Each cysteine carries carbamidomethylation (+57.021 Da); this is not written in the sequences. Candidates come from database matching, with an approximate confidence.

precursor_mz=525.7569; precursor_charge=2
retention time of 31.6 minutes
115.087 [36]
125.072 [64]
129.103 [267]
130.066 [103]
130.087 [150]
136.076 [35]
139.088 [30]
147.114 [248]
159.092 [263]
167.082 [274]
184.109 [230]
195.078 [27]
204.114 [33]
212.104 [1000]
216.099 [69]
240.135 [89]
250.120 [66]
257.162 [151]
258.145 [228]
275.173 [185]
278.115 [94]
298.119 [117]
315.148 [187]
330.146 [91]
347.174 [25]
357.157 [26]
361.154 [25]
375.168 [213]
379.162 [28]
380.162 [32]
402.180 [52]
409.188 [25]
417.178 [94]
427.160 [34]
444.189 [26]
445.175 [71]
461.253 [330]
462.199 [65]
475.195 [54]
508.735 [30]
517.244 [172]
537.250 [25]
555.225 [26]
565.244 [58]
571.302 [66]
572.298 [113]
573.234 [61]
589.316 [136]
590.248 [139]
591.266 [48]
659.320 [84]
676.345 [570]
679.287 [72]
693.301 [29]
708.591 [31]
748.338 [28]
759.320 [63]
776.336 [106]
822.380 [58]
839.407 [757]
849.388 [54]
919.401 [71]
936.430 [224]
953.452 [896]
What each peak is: [(147.11, "y1+ +K"), (275.17, "y2+ +Q"), (461.25, "y3+ +W"), (589.32, "y4+ +Q"), (676.35, "y5+ +S"), (839.41, "y6+ +Y"), (953.45, "y7+ +N"), (212.10, "b2+ +PN"), (375.17, "b3+ +Y"), (462.20, "b4+ +S"), (776.34, "b6+ +QW"), (129.10, "y1-H2O+"), (130.09, "y1-NH3+"), (257.16, "y2-H2O+"), (258.15, "y2-NH3+"), (571.30, "y4-H2O+"), (659.32, "y5-NH3+"), (822.38, "y6-NH3+"), (936.43, "y7-NH3+"), (195.08, "b2-NH3+"), (357.16, "b3-H2O+"), (444.19, "b4-H2O+"), (445.18, "b4-NH3+"), (573.23, "b5-NH3+"), (759.32, "b6-NH3+"), (184.11, "a2+"), (347.17, "a3+"), (517.24, "precursor-NH3++"), (216.10, "int. SQ"), (250.12, "int. NY-CO"), (278.12, "int. NY"), (315.15, "int. QW"), (361.15, "int. YSQ-H2O"), (379.16, "int. YSQ"), (402.18, "int. SQW"), (565.24, "int. YSQW"), (136.08, "imm Y"), (159.09, "imm W")]
Likeliest peptide: PNYSQWQK (almost certain)
Monoisotopic mass: 1049.4930 Da
Precursor mass error: +5.9 ppm
Backbone bonds with an ion: 7 of 7
Organism: Homo sapiens
Stretches of unproven order: none

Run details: The sample was sourced from Homo sapiens. The proteins underwent trypsin digestion. Fragmentation type: HCD.